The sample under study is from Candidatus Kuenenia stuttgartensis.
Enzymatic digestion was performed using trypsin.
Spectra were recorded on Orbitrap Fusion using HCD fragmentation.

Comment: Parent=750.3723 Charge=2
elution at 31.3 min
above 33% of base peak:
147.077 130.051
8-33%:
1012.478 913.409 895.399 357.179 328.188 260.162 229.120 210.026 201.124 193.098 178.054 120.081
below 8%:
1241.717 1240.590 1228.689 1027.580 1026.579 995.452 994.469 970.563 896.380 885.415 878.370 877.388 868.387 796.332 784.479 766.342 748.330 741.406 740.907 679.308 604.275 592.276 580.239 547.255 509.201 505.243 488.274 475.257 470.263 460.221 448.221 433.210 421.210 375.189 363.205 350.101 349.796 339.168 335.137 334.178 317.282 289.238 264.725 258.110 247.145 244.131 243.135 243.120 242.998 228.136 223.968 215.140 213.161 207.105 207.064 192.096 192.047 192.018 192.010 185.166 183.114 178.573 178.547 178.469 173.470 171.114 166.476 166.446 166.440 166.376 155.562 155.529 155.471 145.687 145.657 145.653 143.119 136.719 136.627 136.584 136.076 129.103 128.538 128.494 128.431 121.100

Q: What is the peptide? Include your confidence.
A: VAGYSNSSFVIDLQ
Probability: 99%

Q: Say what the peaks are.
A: y1+ 147.077, y1-NH3+ 130.051, y2+ 260.162, b9+ 913.409, b9-H2O+ 895.399, internal ID 229.120, b10+ 1012.478, internal ID-CO 201.124, internal VID 328.188, immonium F 120.081, y3-H2O+ 357.179, y2-NH3+ 243.135, b10-H2O+ 994.469, b9-NH3+ 896.380, b8-H2O+ 748.330, immonium Y 136.076, b3+ 228.136, b10-NH3+ 995.452, b12+ 1240.590, y3+ 375.189, b2+ 171.114, a2+ 143.119, y4+ 488.274, b8+ 766.342, internal VI-CO 185.166, y4-H2O+ 470.263, internal VI 213.161, b6+ 592.276, b5-H2O+ 460.221, b7+ 679.308, internal FV 247.145, internal FVID 475.257, a9+ 885.415, internal SFV 334.178, internal SSFV 421.210

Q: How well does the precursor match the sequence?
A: With a calculated m/z of 750.3725, the error comes to -0.2 ppm.

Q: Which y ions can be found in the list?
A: y1, y2, y3 and y4.